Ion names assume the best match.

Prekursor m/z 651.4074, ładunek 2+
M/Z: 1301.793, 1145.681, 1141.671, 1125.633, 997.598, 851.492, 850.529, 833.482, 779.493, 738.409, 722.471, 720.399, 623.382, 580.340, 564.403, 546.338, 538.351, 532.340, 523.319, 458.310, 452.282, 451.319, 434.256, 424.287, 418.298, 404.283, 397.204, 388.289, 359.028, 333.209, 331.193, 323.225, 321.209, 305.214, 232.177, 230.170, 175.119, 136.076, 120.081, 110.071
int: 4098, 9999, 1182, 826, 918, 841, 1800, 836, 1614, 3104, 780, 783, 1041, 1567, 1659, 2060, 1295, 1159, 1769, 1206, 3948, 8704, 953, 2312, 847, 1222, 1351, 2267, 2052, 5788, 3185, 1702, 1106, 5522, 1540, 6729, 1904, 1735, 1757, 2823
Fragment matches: 451.32 y(1), 305.21 tag ion, 452.28 b(1), 738.41 b(5), 424.29 a(1), 850.53 y(6), 523.32 b(2), 120.08 imm F, 564.40 y(2), 779.49 y(5), 580.34 b(3), 851.49 b(6), 833.48 b(6)-H2O, 720.40 b(5)-H2O, 722.47 y(4)
Leading candidate: [TMTpro]-FAGASIK[TMTpro]
Reliability: 99%
Lower-ranked matches: -
Mods: a TMTpro tag on the N-terminus and a TMTpro tag on K7
Error: +0.2 ppm
Explained intensity: 39%
Backbone bonds with an ion: 5 of 6
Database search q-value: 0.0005
Stretches of unproven order: A4-S5

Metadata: The sample derives from Mus musculus. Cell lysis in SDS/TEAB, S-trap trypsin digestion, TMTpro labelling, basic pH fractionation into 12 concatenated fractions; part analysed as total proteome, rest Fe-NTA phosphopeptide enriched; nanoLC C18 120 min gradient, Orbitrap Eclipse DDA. Sample details: material: chondrocytes; extract: total protein (unenriched); fraction: 06. Proteins were digested with trypsin.